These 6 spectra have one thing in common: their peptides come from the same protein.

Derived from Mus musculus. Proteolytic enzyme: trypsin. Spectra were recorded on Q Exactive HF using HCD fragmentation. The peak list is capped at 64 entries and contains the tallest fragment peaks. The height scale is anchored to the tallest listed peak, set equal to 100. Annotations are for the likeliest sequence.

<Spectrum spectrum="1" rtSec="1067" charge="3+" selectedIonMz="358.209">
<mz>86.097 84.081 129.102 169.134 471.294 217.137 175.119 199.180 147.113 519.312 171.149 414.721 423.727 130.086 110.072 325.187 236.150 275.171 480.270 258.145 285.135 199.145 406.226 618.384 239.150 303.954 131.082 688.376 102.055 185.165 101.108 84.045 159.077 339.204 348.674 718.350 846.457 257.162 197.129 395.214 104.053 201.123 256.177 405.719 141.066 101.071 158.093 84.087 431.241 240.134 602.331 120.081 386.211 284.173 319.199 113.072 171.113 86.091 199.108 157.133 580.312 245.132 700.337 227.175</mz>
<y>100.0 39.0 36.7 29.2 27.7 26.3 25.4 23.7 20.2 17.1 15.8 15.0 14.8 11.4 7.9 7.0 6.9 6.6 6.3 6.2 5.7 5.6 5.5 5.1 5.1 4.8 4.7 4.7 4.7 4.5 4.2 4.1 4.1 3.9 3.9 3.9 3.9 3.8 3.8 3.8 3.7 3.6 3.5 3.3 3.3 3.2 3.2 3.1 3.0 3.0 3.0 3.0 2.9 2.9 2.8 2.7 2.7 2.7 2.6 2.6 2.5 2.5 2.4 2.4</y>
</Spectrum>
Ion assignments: 147.113 [y1]; 284.173 [y2]; 431.241 [y3]; 688.376 [y5]; 395.214 [y6(2+)]; 846.457 [y7]; 423.727 [y7(2+)]; 480.270 [y8(2+)]; 227.175 [b2]; 129.102 [y1-H2O]; 130.086 [y1-NH3]; 386.211 [y6-H2O(2+)]; 414.721 [y7-H2O(2+)]; 199.180 [a2]; 84.045 [immonium E-H2O]; 84.081 [immonium K-NH3]; 86.097 [immonium L/I]; 101.108 [immonium K]; 102.055 [immonium E]; 110.072 [immonium H]; 120.081 [immonium F]
Interpretation: LIGTEKFHK
P(correct): 0.99

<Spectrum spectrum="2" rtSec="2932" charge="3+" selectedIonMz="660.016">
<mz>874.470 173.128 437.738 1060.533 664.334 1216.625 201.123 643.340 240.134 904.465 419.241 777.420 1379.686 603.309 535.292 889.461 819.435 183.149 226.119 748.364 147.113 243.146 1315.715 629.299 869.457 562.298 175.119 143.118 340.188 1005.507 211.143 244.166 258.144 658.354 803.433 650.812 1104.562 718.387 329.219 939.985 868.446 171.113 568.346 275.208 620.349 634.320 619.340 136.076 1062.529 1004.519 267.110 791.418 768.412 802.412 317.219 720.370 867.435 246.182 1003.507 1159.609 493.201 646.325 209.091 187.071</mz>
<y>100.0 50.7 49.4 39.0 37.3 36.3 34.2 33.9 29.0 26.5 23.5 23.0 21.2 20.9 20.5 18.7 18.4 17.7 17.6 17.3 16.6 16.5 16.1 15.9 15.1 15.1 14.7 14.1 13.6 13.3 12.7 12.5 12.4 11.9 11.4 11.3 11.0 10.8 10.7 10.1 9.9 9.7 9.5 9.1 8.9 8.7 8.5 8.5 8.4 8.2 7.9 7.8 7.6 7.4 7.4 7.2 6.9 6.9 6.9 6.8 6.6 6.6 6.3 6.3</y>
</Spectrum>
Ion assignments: 147.113 [y1]; 246.182 [y2]; 317.219 [y3]; 535.292 [y5]; 664.334 [y6]; 777.420 [y7]; 874.470 [y8]; 437.738 [y8(2+)]; 1003.507 [y9]; 1060.533 [y10]; 1159.609 [y11]; 1216.625 [y12]; 1379.686 [y13]; 889.461 [y17(2+)]; 939.985 [y18(2+)]; 201.123 [b2]; 258.144 [b3]; 819.435 [b8]; 1104.562 [b11]; 646.325 [y6-H2O]; 240.134 [b3-H2O]; 802.412 [b8-NH3]; 173.128 [a2]; 143.118 [int AV-CO]; 171.113 [int AV]; 183.149 [int PL-CO]; 187.071 [int GE]; 211.143 [int PL]; 243.146 [int NK]; 340.188 [int EPL]; 629.299 [int PLESMA]; 136.076 [immonium Y]; 1004.519 [y9 iso1]
Interpretation: VTGVNKYGVGEPLESMAVK
P(correct): 0.99

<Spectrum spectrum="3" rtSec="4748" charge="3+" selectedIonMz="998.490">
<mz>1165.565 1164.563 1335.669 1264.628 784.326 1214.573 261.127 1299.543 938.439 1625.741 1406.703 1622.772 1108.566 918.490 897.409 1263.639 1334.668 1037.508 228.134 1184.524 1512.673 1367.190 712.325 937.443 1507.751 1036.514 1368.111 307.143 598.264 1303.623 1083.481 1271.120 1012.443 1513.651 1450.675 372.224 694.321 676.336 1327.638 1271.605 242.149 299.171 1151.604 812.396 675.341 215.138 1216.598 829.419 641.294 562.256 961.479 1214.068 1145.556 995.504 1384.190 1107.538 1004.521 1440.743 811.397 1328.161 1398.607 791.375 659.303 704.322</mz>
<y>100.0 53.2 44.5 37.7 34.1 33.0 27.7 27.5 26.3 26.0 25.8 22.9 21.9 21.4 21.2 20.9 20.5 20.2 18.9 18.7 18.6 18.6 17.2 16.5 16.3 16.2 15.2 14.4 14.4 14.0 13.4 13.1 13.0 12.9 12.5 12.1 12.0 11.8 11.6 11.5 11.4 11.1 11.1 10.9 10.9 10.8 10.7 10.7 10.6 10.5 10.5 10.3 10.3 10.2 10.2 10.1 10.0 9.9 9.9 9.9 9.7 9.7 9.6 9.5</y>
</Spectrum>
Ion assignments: 307.143 [y2]; 598.264 [y4]; 784.326 [y6]; 897.409 [y7]; 1012.443 [y8]; 1083.481 [y9]; 1184.524 [y10]; 1299.543 [y11]; 1398.607 [y12]; 1512.673 [y13]; 1625.741 [y14]; 938.439 [y16(2+)]; 1145.556 [y20(2+)]; 1367.190 [y24(2+)]; 261.127 [b2]; 704.322 [b6]; 1271.120 [b23-H2O(2+)]; 1271.605 [b23-NH3(2+)]; 1335.669 [b24-NH3(2+)]
Interpretation: IM[+15.9949]SENLLTSIHILNVDTADIGEYQC[+57.0215]K
P(correct): 0.99

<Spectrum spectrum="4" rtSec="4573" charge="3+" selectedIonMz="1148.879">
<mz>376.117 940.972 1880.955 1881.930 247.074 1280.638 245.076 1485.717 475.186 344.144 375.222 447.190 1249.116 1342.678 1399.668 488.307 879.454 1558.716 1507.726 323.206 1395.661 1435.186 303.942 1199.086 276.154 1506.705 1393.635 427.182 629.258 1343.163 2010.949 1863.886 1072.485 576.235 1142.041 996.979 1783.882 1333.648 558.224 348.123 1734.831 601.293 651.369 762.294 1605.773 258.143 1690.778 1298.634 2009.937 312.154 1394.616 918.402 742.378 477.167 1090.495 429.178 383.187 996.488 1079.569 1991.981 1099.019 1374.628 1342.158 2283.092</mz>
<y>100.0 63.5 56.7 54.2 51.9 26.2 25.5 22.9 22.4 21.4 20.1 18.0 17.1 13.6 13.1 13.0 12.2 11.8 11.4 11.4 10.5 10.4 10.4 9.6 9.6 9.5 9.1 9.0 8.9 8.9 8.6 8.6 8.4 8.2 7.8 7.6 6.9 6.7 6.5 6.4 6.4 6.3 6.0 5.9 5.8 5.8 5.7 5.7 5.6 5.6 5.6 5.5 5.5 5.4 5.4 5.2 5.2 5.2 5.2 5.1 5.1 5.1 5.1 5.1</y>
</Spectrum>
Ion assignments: 276.154 [y2]; 375.222 [y3]; 488.307 [y4]; 651.369 [y5]; 879.454 [y7]; 1079.569 [y9]; 1280.638 [y12]; 1395.661 [y13]; 1558.716 [y14]; 1783.882 [y16]; 1880.955 [y17]; 940.972 [y17(2+)]; 2283.092 [y20]; 1142.041 [y20(2+)]; 1249.116 [y22(2+)]; 1298.634 [y23(2+)]; 1342.158 [y24(2+)]; 1399.668 [y25(2+)]; 1435.186 [y26(2+)]; 1485.717 [y27(2+)]; 247.074 [b2]; 376.117 [b3]; 475.186 [b4]; 576.235 [b5]; 762.294 [b7]; 258.143 [y2-H2O]; 1863.886 [y17-NH3]; 1991.981 [y18-H2O]; 996.488 [y18-H2O(2+)]; 996.979 [y18-NH3(2+)]; 1333.648 [y24-NH3(2+)]; 558.224 [b5-H2O]; 629.258 [b6-H2O]; 348.123 [a3]; 447.190 [a4]; 245.076 [int DE]; 323.206 [int PPK]; 344.144 [int DEV]; 601.293 [int PPKYD]
Interpretation: MDEVTADSVTLSWEPPKYDGGSSINNYIVEK
P(correct): 0.99

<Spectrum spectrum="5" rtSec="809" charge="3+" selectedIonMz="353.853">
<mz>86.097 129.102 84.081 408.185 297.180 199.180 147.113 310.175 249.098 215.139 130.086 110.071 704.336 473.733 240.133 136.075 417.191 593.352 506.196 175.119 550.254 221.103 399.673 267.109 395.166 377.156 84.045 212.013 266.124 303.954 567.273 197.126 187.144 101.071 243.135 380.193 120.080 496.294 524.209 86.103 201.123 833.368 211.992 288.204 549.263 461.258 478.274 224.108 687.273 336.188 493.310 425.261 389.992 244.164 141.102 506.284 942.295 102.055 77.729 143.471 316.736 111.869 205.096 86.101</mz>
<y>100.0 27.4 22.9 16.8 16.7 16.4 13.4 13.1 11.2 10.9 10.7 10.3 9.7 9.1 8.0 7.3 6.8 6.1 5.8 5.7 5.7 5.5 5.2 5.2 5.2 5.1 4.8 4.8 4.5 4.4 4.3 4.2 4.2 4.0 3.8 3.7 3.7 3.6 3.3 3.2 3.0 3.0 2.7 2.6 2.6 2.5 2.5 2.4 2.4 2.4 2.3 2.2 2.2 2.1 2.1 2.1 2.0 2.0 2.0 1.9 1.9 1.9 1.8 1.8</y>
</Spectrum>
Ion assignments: 147.113 [y1]; 310.175 [y2]; 567.273 [y4]; 704.336 [y5]; 833.368 [y6]; 417.191 [y6(2+)]; 473.733 [y7(2+)]; 129.102 [y1-H2O]; 130.086 [y1-NH3]; 549.263 [y4-H2O]; 550.254 [y4-NH3]; 408.185 [y6-H2O(2+)]; 199.180 [a2]; 215.139 [int IE-CO]; 243.135 [int IE]; 249.098 [int EH-H2O]; 266.124 [int HQ]; 267.109 [int EH]; 377.156 [int EHQ-H2O]; 380.193 [int IEH]; 395.166 [int EHQ]; 524.209 [int EHQE]; 84.045 [immonium E-H2O]; 84.081 [immonium K-NH3]; 86.097 [immonium L/I]; 101.071 [immonium Q]; 102.055 [immonium E]; 110.071 [immonium H]; 136.075 [immonium Y]
Interpretation: LIEHQEYK
P(correct): 0.99

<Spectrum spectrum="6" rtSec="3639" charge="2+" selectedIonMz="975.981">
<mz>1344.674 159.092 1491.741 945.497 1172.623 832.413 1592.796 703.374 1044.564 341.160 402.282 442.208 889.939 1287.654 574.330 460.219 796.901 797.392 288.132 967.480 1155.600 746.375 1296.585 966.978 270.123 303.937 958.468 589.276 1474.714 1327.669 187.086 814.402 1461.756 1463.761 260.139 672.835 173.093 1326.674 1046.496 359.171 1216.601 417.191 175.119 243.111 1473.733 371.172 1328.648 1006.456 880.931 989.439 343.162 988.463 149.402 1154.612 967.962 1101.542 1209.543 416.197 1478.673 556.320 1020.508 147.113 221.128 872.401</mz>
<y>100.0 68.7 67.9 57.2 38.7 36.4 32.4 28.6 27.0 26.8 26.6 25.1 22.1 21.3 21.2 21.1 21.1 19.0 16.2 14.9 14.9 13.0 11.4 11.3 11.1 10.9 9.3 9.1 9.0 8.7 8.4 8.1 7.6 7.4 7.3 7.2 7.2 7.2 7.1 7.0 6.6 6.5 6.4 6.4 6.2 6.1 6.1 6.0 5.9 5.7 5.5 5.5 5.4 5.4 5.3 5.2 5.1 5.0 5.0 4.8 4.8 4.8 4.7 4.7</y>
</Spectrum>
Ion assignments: 147.113 [y1]; 402.282 [y3]; 574.330 [y5]; 703.374 [y6]; 832.413 [y7]; 945.497 [y8]; 1044.564 [y9]; 1172.623 [y10]; 1287.654 [y11]; 1344.674 [y12]; 672.835 [y12(2+)]; 1491.741 [y13]; 746.375 [y13(2+)]; 1592.796 [y14]; 796.901 [y14(2+)]; 889.939 [y15(2+)]; 173.093 [b2]; 359.171 [b3]; 460.219 [b4]; 1006.456 [b9]; 556.320 [y5-H2O]; 814.402 [y7-H2O]; 1154.612 [y10-H2O]; 1155.600 [y10-NH3]; 1326.674 [y12-H2O]; 1473.733 [y13-H2O]; 1474.714 [y13-NH3]; 880.931 [y15-H2O(2+)]; 341.160 [b3-H2O]; 442.208 [b4-H2O]; 589.276 [b5-H2O]; 989.439 [b9-NH3]; 1101.542 [b10-H2O]; 966.978 [parent-H2O(2+)]; 260.139 [int TW-CO]; 270.123 [int TW-H2O]; 288.132 [int TW]; 343.162 [int DQV]; 159.092 [immonium W]; 967.480 [parent-H2O(2+) iso1]; 1327.669 [y12-H2O iso1]
Interpretation: ATWTFGDQVLEEGDRVK
P(correct): 0.99

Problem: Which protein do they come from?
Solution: Titin (Ttn, A2ASS6).